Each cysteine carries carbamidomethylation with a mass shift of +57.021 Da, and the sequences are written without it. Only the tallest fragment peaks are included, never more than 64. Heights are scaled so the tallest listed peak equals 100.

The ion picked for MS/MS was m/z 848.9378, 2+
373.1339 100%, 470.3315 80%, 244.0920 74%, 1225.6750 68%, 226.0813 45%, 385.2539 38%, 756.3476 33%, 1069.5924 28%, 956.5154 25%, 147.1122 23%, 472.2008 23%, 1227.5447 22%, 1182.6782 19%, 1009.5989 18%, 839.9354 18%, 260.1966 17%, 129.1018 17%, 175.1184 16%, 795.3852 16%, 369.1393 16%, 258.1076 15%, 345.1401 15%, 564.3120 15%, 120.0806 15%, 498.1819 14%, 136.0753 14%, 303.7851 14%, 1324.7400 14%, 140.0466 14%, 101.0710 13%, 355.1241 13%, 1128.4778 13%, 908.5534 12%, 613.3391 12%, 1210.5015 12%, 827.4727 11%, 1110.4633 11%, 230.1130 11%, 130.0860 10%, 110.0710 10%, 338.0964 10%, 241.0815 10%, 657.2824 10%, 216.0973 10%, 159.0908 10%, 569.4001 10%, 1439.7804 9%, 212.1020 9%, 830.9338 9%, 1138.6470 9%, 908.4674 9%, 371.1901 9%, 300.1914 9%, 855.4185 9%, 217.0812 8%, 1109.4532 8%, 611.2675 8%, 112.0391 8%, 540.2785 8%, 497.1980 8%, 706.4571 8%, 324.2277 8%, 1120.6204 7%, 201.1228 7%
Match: (ac)-SNEVSETTTHVPLLK - high
Elemental formula: C73H121N19O27 | Calculated mass: 1695.8679 Da | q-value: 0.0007 | Order taken from the database: S1-N2, P12-L13
Fragment ions: 110.0710: imm. H, 129.1018: y1-H2O, 130.0860: y1-NH3, 147.1122: y1, 216.0973: a2, 217.0812: internal-SE, 226.0813: b2-H2O, 244.0920: b2, 260.1966: y2, 324.2277: internal-PLL, 345.1401: a3, 355.1241: b3-H2O, 373.1339: b3, 470.3315: y4, 472.2008: b4, 569.4001: y5, 613.3391: y11^2, 706.4571: y6, 839.9354: p-H2O^2, 908.5534: y8, 1009.5989: y9, 1110.4633: b10-H2O, 1128.4778: b10, 1138.6470: y10, 1225.6750: y11, 1227.5447: b11, 1324.7400: y12

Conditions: The sample analysed here came from Actinia fragacea. Experimental condition: extract: SDT buffer protein extract, trypsin digest. Protease for the digest: trypsin. The instrument in this experiment was Q Exactive HF; ions were fragmented by HCD.